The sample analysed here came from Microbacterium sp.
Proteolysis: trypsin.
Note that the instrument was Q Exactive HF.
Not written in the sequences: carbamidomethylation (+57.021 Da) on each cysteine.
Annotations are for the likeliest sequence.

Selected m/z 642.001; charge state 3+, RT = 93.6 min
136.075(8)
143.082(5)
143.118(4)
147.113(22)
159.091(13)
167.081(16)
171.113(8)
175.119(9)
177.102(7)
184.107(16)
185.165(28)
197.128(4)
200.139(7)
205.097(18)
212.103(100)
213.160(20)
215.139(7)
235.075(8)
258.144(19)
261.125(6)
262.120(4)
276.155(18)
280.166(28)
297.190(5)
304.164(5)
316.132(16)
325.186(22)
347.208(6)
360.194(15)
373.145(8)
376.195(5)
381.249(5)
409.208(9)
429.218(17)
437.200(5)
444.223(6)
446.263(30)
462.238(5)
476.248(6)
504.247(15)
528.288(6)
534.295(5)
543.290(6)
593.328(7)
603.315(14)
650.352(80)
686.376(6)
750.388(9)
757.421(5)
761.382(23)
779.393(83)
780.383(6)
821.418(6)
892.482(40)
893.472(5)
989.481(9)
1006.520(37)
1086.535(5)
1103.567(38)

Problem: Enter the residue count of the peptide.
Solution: Peptide length = 18 residues.

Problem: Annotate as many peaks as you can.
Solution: [(147.113, "y1"), (276.155, "y2"), (446.263, "y4"), (593.328, "y5"), (650.352, "y6"), (779.393, "y7"), (892.482, "y8"), (1006.520, "y9"), (1103.567, "y10"), (213.160, "b2"), (360.194, "b3"), (603.315, "b6"), (750.388, "b7"), (821.418, "b8"), (258.144, "y2-H2O"), (761.382, "y7-H2O"), (989.481, "y9-NH3"), (1086.535, "y10-NH3"), (543.290, "y10-H2O^2"), (429.218, "b4-H2O"), (528.288, "b5-H2O"), (757.421, "b8-CH4SO"), (185.165, "a2"), (143.118, "int GL-CO"), (171.113, "int GL"), (177.102, "int GF-CO"), (184.107, "int PN-CO"), (205.097, "int GF"), (212.103, "int PN"), (235.075, "int M(ox)S"), (261.125, "int LM(ox)"), (262.120, "int GFG"), (304.164, "int VGF"), (325.186, "int PNI")]

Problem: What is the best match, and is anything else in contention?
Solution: VLM(ox)SVGFAPNIEGFGLEK
Conf.: secure, 99%

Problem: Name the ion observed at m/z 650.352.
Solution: The peak at m/z 650.352 belongs to y6, i.e. the last 6 residues (GFGLEK), charge 1+.

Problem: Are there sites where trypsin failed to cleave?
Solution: None.